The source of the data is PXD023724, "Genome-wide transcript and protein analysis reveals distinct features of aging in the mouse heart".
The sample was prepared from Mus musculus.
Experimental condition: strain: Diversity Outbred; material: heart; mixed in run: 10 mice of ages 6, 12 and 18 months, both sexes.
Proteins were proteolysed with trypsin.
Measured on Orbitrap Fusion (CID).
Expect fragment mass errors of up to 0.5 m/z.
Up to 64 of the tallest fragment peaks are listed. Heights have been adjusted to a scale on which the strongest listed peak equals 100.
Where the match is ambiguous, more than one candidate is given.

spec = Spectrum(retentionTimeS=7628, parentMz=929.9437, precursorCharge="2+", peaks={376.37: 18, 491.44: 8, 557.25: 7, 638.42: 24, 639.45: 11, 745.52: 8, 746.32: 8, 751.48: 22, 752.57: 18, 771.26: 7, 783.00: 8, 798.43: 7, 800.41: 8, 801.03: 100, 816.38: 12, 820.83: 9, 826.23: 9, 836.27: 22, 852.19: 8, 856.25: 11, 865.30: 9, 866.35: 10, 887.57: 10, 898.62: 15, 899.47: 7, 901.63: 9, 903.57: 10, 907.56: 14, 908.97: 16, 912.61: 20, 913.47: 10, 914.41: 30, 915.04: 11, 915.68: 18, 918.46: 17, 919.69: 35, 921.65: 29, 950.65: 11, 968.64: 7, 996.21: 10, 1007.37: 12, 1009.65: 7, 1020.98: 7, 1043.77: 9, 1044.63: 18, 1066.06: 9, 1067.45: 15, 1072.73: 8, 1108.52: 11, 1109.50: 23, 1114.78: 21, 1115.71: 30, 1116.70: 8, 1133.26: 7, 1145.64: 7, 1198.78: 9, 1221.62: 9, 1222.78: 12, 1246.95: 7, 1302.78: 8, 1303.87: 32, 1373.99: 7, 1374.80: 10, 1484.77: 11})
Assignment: MGAPEAGMAEYLFDK[TMT6plex], 99%
Molecular formula: C80[13C]4H128N17[15N]O25S2
Error: -6.2 ppm
Bond coverage: 9 of 14
From protein: Ferritin heavy chain (Fth1, P09528)
Taxon: Mus musculus
Order not fixed by the main ion series: M1-A3, P4-A6, G7-M8
Fragment assignments: y(5) (914.41) | y(3) (638.42) | y(4) (751.48) | y(7) (1114.78) | y(1) (376.37) | b(9) (816.38) | b(11) (1108.52) | y(3) M+1 (639.45) | y(11)-H2O (1484.77) | b(12) (1221.62) | y(2) (491.44) | y(9) (1302.78) | b(8) (745.52) | y(12)++ (800.41) | b(9)-H2O (798.43) | b(6) (557.25)